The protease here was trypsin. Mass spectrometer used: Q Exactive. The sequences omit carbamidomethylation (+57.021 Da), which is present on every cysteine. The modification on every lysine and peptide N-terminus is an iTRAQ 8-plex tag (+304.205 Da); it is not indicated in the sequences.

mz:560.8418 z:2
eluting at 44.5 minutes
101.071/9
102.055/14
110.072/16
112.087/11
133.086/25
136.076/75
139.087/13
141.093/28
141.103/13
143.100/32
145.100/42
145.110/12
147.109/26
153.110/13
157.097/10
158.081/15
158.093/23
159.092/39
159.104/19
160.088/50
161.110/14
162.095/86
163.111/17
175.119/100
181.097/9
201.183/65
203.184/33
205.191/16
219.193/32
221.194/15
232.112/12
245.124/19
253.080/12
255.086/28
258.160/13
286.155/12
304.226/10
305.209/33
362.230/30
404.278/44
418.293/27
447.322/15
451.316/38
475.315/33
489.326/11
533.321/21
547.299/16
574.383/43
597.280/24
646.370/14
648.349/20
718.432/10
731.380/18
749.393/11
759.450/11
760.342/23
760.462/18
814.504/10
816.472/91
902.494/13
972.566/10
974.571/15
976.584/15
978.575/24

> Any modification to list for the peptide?
No, there is none to report.

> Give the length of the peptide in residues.
7 amino acid residues.

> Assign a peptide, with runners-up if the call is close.
GLVWVSR (high, 98%)

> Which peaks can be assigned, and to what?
{"175.12": "y1", "547.30": "y4", "646.37": "y5", "759.45": "y6", "362.23": "b1", "475.32": "b2", "574.38": "b3", "760.46": "b4", "158.09": "y1-NH3", "245.12": "y2-NH3", "447.32": "a2", "112.09": "immonium R-NH3", "159.09": "immonium W"}

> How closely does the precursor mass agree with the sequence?
Using the theoretical m/z of 560.8426, one obtains an error of -1.5 ppm.